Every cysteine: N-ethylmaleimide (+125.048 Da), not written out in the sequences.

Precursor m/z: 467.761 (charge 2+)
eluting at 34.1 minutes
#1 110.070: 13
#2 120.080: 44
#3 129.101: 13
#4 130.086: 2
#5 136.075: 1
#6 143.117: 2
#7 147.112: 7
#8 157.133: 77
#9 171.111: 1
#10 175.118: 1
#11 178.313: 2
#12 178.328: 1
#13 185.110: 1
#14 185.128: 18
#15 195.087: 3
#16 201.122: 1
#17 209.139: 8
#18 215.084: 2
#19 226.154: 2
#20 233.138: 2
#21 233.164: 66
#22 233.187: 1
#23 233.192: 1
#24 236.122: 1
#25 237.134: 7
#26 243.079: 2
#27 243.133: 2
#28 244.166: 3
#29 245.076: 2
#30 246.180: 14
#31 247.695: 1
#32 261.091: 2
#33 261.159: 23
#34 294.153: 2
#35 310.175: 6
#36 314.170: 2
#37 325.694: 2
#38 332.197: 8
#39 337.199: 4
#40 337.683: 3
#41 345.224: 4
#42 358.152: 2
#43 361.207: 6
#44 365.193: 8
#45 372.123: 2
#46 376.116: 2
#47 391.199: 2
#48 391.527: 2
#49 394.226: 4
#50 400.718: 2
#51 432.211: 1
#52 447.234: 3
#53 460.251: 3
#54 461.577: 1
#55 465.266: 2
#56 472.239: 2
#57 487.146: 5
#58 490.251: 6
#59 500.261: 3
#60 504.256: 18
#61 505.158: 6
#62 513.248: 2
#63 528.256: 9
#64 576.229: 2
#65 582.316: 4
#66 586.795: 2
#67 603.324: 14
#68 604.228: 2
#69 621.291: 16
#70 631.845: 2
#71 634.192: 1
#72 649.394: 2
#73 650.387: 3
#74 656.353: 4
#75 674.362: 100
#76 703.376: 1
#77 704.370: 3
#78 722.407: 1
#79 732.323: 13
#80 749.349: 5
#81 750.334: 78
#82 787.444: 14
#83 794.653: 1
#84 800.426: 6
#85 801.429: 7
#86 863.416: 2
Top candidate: FLAVGHYK - 99%
Theoretical neutral mass: 933.5072 Da
Backbone bonds with an ion: 7 of 7
Measured neutral mass: 933.507 Da
Order not shown by the fragments: none
Identified fragments: 110.070 -> imm H, 120.080 -> imm F, 129.101 -> y1-H2O+, 130.086 -> y1-NH3+, 136.075 -> imm Y, 143.117 -> internal-AV-CO, 147.112 -> y1+, 157.133 -> internal-LA-CO, 171.111 -> internal-AV, 185.128 -> internal-LA, 195.087 -> internal-GH, 233.164 -> a2+, 261.159 -> b2+, 294.153 -> internal-VGH, 310.175 -> y2+, 332.197 -> b3+, 337.683 -> y6++, 358.152 -> internal-GHY, 365.193 -> internal-AVGH, 394.226 -> y7++, 447.234 -> y3+, 504.256 -> y4+, 603.324 -> y5+, 674.362 -> y6+, 787.444 -> y7+

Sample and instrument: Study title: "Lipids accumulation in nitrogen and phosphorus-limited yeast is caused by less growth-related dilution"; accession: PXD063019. Species listed for the study: Yarrowia lipolytica and Rhodotorula toruloides. Experimental condition: strain: IFO0880; material: cells; method: label-free data-dependent acquisition, Orbitrap Fusion Lumos. Cleaved with trypsin. Fragmentation | HCD.